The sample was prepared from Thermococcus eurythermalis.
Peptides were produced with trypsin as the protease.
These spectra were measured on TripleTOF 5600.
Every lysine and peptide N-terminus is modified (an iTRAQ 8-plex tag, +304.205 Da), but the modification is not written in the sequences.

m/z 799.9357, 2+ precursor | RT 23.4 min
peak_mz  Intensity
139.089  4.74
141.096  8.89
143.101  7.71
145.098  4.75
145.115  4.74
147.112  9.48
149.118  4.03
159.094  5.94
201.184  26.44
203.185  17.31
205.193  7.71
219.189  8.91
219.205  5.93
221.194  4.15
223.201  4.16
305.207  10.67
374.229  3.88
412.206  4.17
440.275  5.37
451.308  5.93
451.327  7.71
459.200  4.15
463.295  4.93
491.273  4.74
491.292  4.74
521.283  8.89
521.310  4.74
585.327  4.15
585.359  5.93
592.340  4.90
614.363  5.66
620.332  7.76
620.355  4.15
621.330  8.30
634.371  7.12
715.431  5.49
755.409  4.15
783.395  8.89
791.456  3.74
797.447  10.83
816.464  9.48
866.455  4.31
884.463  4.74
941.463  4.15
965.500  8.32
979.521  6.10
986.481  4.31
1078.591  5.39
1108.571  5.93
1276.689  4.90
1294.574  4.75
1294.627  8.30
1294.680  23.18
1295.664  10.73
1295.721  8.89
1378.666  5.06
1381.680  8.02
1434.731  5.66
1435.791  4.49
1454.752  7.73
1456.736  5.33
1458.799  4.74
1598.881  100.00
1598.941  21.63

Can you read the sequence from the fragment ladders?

For precursor m/z 799.9357 and charge 2+: neutral mass 1597.857 Da.

For the y series, read from the C-terminus and start from water plus a proton (19.018):
y1 451.327: +432.309 = K(+304.21)
y3 715.431: +264.104 = a gap that could be T + Y
y4 816.464: +101.033 = T
y5 979.521: +163.057 = Y
y6 1108.571: +129.050 = E
MH+ exceeds the last y ion by 490.29, corresponding to W with the terminal +304.21

b ions in order from the N-terminus, measured from a proton (1.007):
b1 491.292: +490.285 = W with the terminal +304.21
b2 620.332: +129.040 = E
b3 783.395: +163.063 = Y
b4 884.463: +101.068 = T
Gap from the last b ion to MH+ - H2O: 696.39 = a gap of unknown composition

That gives WEYT[264.104]K; these steps do not settle the rest.

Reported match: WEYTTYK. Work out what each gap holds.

The gap of 264.104 is TY, calculated 264.111.
Total: 1597.860 Da calculated, 1597.857 Da from the precursor.

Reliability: very strong, 99%
Interpreted peaks:
mz,ion
159.09,immonium W
305.21,intact tag
451.33,y1
463.30,a1
491.29,b1
592.34,a2
614.36,y2
620.33,b2
715.43,y3
755.41,a3
783.40,b3
816.46,y4
866.46,b4-H2O
884.46,b4
979.52,y5
1108.57,y6
1598.88,p